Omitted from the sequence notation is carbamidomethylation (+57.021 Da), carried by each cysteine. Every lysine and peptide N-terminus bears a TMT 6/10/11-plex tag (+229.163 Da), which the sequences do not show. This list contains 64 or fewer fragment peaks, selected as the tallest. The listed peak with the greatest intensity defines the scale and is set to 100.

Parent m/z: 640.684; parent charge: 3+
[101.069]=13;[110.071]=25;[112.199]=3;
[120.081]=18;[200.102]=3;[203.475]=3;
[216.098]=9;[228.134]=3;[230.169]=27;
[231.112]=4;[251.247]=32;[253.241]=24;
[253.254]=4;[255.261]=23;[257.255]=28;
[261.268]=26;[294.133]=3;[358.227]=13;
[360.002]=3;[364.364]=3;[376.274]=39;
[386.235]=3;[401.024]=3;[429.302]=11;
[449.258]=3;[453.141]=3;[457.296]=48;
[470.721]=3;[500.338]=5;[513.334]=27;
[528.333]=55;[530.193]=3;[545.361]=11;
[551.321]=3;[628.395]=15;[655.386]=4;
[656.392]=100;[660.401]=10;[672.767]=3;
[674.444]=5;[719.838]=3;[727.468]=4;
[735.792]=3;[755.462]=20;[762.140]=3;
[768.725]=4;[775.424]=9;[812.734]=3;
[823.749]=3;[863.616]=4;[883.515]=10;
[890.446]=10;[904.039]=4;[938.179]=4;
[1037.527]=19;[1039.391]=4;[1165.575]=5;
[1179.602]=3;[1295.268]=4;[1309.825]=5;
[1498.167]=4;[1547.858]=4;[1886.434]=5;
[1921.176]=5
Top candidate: GAVAQVQFDDFHK, probability 0.99
Modified residues: only the fixed ones; Formula: C82[13C]8H136N20[15N]2O24; Calculated monoisotopic mass: 1919.0307 Da; Share of listed intensity explained: 64%; Bond coverage: 11 of 12; Precursor neutral mass: 1919.030 Da
Labelled peaks: 656.392 (b5), 528.333 (b4), 457.296 (b3), 376.274 (y1), 513.334 (y2), 230.169 (cleaved tag), 110.071 (imm(H)), 755.462 (b6), 1037.527 (y6), 120.081 (imm(F)), 628.395 (a5), 358.227 (b2), 101.069 (imm(Q)), 429.302 (a3), 890.446 (y5), 660.401 (y3), 883.515 (b7), 775.424 (y4), 1165.575 (y7), 500.338 (a4), 727.468 (a6), 200.102 (internal-AQ), 228.134 (internal-QV)

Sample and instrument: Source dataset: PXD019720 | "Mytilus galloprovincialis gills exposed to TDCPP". organism=Mytilus galloprovincialis. The proteins were cleaved with trypsin. Acquisition was done on LTQ Orbitrap Elite.